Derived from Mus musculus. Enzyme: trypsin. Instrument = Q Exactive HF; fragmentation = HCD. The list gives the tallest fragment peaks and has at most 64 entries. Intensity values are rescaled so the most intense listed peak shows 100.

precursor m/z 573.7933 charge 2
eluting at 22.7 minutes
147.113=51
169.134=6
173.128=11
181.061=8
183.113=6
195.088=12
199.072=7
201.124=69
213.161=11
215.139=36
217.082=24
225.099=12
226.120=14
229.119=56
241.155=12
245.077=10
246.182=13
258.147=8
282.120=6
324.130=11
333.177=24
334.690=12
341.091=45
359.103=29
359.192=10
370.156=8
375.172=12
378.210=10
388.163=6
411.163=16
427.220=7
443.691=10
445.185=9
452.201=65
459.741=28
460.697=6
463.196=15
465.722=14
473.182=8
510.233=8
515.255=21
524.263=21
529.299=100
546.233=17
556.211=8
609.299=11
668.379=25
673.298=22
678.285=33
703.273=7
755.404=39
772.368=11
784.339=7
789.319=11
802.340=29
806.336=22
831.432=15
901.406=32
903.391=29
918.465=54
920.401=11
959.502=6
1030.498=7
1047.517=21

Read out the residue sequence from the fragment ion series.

The precursor appears at m/z 573.7933 with charge 2+; its neutral mass is 1145.572 Da.

Series: y; read from: C-terminus; start: water plus a proton (19.018):
y1 147.113: +128.095 = K
y2 246.182: +99.069 = V
y(n) 668.379: +422.197 = residues not identified by this step
y(n) 755.404: +87.025 = S
y(n) 918.465: +163.061 = Y
y(n) 1047.517: +129.052 = E
Last y -> MH+ (whole peptide): 99.06 = V

Reading the b ions from the N-terminus, with a proton (1.007) as the start:
b2 229.119: +228.112 = perhaps D + L/I, or E + V, or M + P (order unknown)
b(n) 673.298: +444.179 = residues not identified by this step
b(n) 802.340: +129.042 = E
b(n) 901.406: +99.066 = V
From the last b ion up to MH+ less water: 227.16 = perhaps K + V (order unknown)

Given the precursor mass, the b ion at 673.298 and the y ion at 668.379 break bonds that are 194.09 apart: perhaps G + H, or P + P (order unknown)

So far the sequence reads VEYS[gap 194.09]EVVK, with masses in place of the unread parts.

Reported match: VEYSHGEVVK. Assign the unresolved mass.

HG weighs 194.080, for the gap of 194.09.
Total: 1145.572 Da calculated, 1145.572 Da from the precursor.

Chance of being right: 99%
Fragment matches: 147.113 [y(1)]; 195.088 [int HG]; 201.124 [a(2)]; 225.099 [int SH]; 229.119 [b(2)]; 246.182 [y(2)]; 282.120 [int SHG]; 324.130 [int HGE]; 334.690 [y(6)^2]; 370.156 [int YSH-H2O]; 378.210 [y(7)^2]; 388.163 [int YSH]; 411.163 [int SHGE]; 445.185 [int YSHG]; 459.741 [y(8)^2]; 515.255 [y(9)-H2O^2]; 524.263 [y(9)^2]; 668.379 [y(6)]; 673.298 [b(6)]; 755.404 [y(7)]; 784.339 [b(7)-H2O]; 802.340 [b(7)]; 901.406 [b(8)]; 918.465 [y(8)]; 1030.498 [y(9)-NH3]; 1047.517 [y(9)]